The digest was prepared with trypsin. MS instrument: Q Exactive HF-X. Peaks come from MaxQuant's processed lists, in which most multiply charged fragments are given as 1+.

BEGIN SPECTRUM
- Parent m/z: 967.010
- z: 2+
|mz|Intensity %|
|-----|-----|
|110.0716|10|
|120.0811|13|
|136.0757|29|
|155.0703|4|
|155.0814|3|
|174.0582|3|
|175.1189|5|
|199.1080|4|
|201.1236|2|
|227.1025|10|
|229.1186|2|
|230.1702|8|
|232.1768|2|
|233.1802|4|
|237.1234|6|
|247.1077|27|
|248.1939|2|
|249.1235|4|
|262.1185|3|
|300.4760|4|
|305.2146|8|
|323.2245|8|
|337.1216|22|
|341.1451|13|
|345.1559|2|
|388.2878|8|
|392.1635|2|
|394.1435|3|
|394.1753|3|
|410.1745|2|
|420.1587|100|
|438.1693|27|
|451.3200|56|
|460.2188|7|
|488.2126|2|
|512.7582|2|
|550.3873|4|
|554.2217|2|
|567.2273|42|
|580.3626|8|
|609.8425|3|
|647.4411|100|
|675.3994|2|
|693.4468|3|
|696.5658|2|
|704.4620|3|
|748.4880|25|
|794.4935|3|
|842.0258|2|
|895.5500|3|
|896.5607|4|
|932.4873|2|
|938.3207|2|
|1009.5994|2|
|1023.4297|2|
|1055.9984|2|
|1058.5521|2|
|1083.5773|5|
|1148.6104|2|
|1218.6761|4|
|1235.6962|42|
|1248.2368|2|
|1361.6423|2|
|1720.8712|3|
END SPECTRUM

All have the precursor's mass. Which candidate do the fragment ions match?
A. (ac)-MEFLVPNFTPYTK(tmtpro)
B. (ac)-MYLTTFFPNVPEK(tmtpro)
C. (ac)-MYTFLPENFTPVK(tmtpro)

(ac)-MYTFLPENFTPVK(tmtpro), listed as C.

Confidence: 0.99
Ion assignments: 451.3200 -> y1, 550.3873 -> y2, 647.4411 -> y3, 748.4880 -> y4, 895.5500 -> y5, 1009.5994 -> y6, 1235.6962 -> y8, 174.0582 -> b1, 337.1216 -> b2, 438.1693 -> b3, 1218.6761 -> y8-NH3, 609.8425 -> y8-NH3^2, 420.1587 -> b3-H2O, 567.2273 -> b4-H2O, 410.1745 -> a3, 199.1080 -> internal TP, 227.1025 -> internal PE, 249.1235 -> internal TF, 262.1185 -> internal NF, 341.1451 -> internal PEN, 460.2188 -> internal NFTP, 488.2126 -> internal PENF, 120.0811 -> F immonium, 136.0757 -> Y immonium, 305.2146 -> intact tag, 896.5607 -> y5+i